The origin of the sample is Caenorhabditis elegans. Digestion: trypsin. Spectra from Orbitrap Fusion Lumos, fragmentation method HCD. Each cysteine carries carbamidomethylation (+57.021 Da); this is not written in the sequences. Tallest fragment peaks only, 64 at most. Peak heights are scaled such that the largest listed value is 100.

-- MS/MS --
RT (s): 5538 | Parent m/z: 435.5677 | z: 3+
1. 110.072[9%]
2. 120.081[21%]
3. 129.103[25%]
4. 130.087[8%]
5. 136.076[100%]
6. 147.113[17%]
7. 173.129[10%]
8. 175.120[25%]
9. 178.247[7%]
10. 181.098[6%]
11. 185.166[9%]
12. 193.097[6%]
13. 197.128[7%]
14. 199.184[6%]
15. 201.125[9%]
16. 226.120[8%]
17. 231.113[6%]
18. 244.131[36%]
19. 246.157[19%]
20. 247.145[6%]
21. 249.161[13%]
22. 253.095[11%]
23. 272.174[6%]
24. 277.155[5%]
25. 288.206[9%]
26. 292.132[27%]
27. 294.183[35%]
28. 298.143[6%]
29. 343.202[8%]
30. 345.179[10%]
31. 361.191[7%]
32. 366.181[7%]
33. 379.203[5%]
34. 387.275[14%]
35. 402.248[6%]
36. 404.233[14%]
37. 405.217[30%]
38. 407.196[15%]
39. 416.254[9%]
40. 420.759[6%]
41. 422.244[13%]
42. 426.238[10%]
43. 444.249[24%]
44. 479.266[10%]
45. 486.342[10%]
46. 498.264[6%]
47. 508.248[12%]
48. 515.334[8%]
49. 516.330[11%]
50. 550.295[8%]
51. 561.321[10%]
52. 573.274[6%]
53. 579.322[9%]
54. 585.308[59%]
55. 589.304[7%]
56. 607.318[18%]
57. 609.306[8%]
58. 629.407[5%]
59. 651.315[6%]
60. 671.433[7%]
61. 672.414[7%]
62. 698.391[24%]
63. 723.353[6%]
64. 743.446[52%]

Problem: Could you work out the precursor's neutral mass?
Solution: It comes to 1303.681 Da, via (m/z − 1.00728) × 3.

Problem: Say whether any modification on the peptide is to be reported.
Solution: No modifications to list.

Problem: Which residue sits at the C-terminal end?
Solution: Lysine, written K.

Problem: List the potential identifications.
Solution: KDTVYLYQFK 0.99

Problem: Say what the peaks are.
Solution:
136.076 → immonium Y
585.308 → y4
244.131 → b2
294.183 → y2
405.217 → y3-17
292.132 → int(YQ)
129.103 → y1-18
698.391 → y5
444.249 → b4
120.081 → immonium F
607.318 → b5
147.113 → y1
404.233 → y3-18
422.244 → y3
345.179 → b3
426.238 → b4-18
173.129 → int(TV-28)
416.254 → a4
579.322 → a5
201.125 → int(TV)
226.120 → b2-18
130.087 → y1-17
589.304 → b5-18
277.155 → y2-17

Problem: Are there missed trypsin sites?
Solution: Cleavage did not occur after K1; the total is 1.

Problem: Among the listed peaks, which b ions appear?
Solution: b2, b3, b4 and b5.

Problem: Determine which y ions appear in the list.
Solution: y1, y2, y3, y4 and y5.